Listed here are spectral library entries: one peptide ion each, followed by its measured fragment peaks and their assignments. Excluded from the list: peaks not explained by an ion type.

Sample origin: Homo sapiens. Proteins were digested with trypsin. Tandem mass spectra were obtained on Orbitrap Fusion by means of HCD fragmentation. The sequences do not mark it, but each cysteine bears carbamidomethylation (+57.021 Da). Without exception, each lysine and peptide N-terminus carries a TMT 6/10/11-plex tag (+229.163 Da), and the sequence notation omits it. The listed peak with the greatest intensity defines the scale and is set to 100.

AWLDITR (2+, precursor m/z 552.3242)
158.092 20 y(1)-NH3
159.092 18 Imm-W
175.119 70 y(1)
229.120 4 internal LD
230.170 68 tag ion
259.141 17 y(2)-NH3
273.211 16 a(1)
276.166 6 y(2)
301.207 29 b(1)
371.242 4 y(3)-H2O
372.223 4 y(3)-NH3
389.251 60 y(3)
415.197 7 internal WLD
459.292 8 a(2)
487.290 21 b(2)
600.367 10 b(3)
617.365 8 y(5)
715.397 100 b(4)
803.440 11 y(6)
828.484 9 b(5)
929.514 7 b(6)
Chance of being right: 99%

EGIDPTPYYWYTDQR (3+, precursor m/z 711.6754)
136.075 31 Imm-Y
158.092 3 y(1)-NH3
159.091 17 Imm-W
171.112 9 internal GI
175.118 11 y(1)
181.097 5 internal PT-H2O
199.107 2 internal PT
230.170 9 tag ion
233.128 33 internal PY-CO
244.092 2 internal DQ
261.123 19 internal PY
285.165 3 y(2)-H2O
286.150 8 y(2)-NH3
299.138 2 internal YY-CO
303.177 63 y(2)
322.154 7 internal YW-CO
327.133 2 internal YY
331.217 2 a(1)
350.148 7 internal YW
359.213 7 b(1)
401.177 2 y(3)-NH3
416.233 13 b(2)
418.203 3 y(3)
424.186 6 internal PYY
501.324 9 a(3)
502.223 3 y(4)-NH3
519.252 8 y(4)
529.317 18 b(3)
626.330 2 b(4)-H2O
644.343 100 b(4)
665.287 1 y(5)-NH3
682.314 17 y(5)
741.398 5 b(5)
814.445 9 a(6)
824.433 14 b(6)-H2O
842.444 21 b(6)
851.371 1 y(6)-NH3
868.394 21 y(6)
1031.454 18 y(7)
1074.565 1 a(8)
1102.563 3 b(8)
1194.521 8 y(8)
1291.573 14 y(9)
Chance of being right: 99%

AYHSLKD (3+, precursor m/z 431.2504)
136.075 10 Imm-Y
173.128 16 internal SL-CO
201.123 2 internal SL
230.169 96 tag ion
273.211 14 a(1)
301.167 35 b(3)++
301.207 53 b(1)
335.678 20 b(4)-H2O++
344.684 23 b(4)++
405.735 4 y(5)-H2O++
414.740 3 y(5)++
425.245 10 parent-H2O+++
436.274 24 a(2)
464.269 100 b(2)
471.344 4 internal LK
491.301 46 y(2)
573.336 5 a(3)
601.328 9 b(3)
604.386 19 y(3)
670.348 3 b(4)-H2O
673.404 5 y(4)-H2O
688.356 6 b(4)
691.417 31 y(4)
Chance of being right: 98%

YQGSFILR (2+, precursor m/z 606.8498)
120.080 35 Imm-F
136.075 34 Imm-Y
158.092 14 y(1)-NH3
175.118 63 y(1)
230.169 100 tag ion
271.176 8 y(2)-NH3
365.238 10 a(1)
393.233 19 b(1)
521.291 5 b(2)
665.344 24 b(4)
692.403 8 y(6)
784.416 13 a(5)
812.413 32 b(5)
820.465 8 y(7)
925.489 16 b(6)
Chance of being right: 98%

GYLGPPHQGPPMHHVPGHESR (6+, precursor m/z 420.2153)
136.075 27 Imm-Y
175.119 13 y(1)
230.169 73 tag ion
259.197 14 a(1)
262.150 17 y(2)
264.631 13 y(4)++
287.191 56 b(1)
341.665 10 y(6)++
391.193 14 y(3)
422.259 50 a(2)
450.253 100 b(2)
528.252 10 y(4)
585.265 10 y(5)
781.395 14 y(7)
918.453 12 y(8)
Chance of being right: 99%

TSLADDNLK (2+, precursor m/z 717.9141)
230.170 100 tag ion
303.223 8 a(1)
331.217 15 b(1)
376.274 44 y(1)
418.248 16 b(2)
489.356 9 y(2)
503.332 6 a(3)
531.333 17 b(3)
602.369 9 b(4)
603.403 24 y(3)
709.399 8 parent-NH3++
832.422 23 b(6)
833.445 10 y(5)
904.492 11 y(6)
946.461 18 b(7)
1104.607 9 y(8)
Chance of being right: 99%